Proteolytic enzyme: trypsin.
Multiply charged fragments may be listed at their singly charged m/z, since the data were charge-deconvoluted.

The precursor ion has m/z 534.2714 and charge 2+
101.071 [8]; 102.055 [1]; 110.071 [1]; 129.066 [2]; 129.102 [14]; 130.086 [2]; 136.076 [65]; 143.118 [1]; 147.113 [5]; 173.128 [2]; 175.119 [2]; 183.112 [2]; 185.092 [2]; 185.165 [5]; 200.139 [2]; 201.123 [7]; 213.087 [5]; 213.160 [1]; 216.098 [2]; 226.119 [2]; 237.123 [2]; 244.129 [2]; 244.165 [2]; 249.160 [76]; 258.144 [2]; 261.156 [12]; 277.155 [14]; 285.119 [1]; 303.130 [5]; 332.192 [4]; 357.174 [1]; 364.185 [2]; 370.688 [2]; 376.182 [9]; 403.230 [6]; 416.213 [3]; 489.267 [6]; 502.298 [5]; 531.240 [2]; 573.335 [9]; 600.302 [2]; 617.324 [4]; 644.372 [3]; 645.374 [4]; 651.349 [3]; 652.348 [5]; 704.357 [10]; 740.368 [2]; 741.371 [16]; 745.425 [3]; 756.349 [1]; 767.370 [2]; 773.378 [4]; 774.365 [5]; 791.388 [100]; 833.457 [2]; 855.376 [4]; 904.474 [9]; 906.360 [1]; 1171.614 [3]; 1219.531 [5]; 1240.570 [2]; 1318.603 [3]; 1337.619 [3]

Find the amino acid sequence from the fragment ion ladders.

The precursor at m/z 534.2714 with charge 2+ has a neutral mass of 1066.528 Da.

Start at 19.018 (water plus a proton) and follow the y series from the C-terminus:
y1 147.113: +128.095 = K
y2 261.156: +114.043 = N
y3 376.182: +115.026 = D
y4 489.267: +113.085 = L/I
y5 617.324: +128.057 = Q
y6 704.357: +87.033 = S
y7 791.388: +87.031 = S
y8 904.474: +113.086 = L/I
Gap between the last y ion and the whole peptide (MH+): 163.06 = Y

b ladder, starting at 1.007 for a proton, read from the N-terminus:
b2 277.155: +276.148 = a gap that could be L/I + Y
b3 364.185: +87.030 = S

For the matched peptide, YISSQIDNK, the calculated mass is 1066.529 Da. The mass differences alone cannot distinguish L from I.

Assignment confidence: 90%
Other possibilities: YISSQVENK, 5%
Interpreted peaks for the leading candidate: 791.388 is y7; 249.160 is a2; 136.076 is immonium Y; 129.102 is y1-H2O; 277.155 is b2; 261.156 is y2; 704.357 is y6; 904.474 is y8; 376.182 is y3; 101.071 is immonium Q; 201.123 is internal IS; 489.267 is y4; 147.113 is y1; 303.130 is internal SSQ; 774.365 is y7-NH3; 617.324 is y5; 773.378 is y7-H2O; 416.213 is internal ISSQ; 183.112 is internal IS-H2O; 364.185 is b3; 173.128 is internal IS-CO; 130.086 is y1-NH3; 244.129 is y2-NH3; 600.302 is y5-NH3; 216.098 is internal SQ; 285.119 is internal SSQ-H2O; 357.174 is internal QID